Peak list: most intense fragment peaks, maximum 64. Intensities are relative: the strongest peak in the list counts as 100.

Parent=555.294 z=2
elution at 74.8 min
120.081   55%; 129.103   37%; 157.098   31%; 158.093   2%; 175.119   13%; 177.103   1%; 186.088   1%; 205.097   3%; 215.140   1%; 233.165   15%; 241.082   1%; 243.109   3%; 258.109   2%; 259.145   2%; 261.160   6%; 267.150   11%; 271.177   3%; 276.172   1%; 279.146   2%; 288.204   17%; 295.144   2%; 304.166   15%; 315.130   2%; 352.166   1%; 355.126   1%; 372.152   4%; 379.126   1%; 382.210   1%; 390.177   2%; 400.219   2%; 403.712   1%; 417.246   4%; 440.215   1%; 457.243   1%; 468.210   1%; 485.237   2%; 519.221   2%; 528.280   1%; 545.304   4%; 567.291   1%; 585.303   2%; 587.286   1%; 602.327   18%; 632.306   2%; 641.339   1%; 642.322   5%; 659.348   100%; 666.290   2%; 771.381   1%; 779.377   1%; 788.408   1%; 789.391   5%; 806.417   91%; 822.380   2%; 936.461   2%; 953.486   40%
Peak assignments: 175.12: y1 +R; 288.20: y2 +L; 417.25: y3 +E; 545.30: y4 +Q; 602.33: y5 +G; 659.35: y6 +G; 806.42: y7 +F; 403.71: y7(2+); 953.49: y8 +F; 157.10: b1 +[Carbamyl]-L; 304.17: b2 +F; 822.38: b7; 158.09: y1-17; 271.18: y2-17; 400.22: y3-17; 528.28: y4-17; 585.30: y5-17; 641.34: y6-18; 642.32: y6-17; 788.41: y7-18; 789.39: y7-17; 936.46: y8-17; 129.10: a1; 276.17: a2; 177.10: FG-28 internal; 186.09: GQ internal; 205.10: FG internal; 243.11: GGQ internal; 258.11: QE internal; 267.15: FF-28 internal; 295.14: FF internal; 315.13: GQE internal; 352.17: FFG internal; 372.15: GGQE internal; 390.18: FGGQ internal; 120.08: imm F
Proposed peptide: [Carbamyl]-LFFGGQELR - confident
Modifications: carbamylation on the N-terminus
Organism: Homo sapiens
Neutral mass: 1108.573 Da
Residues the ladder does not order: none

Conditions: Material from Homo sapiens was analysed. The protein sample was treated with trypsin for digestion. How were the ions fragmented? By HCD.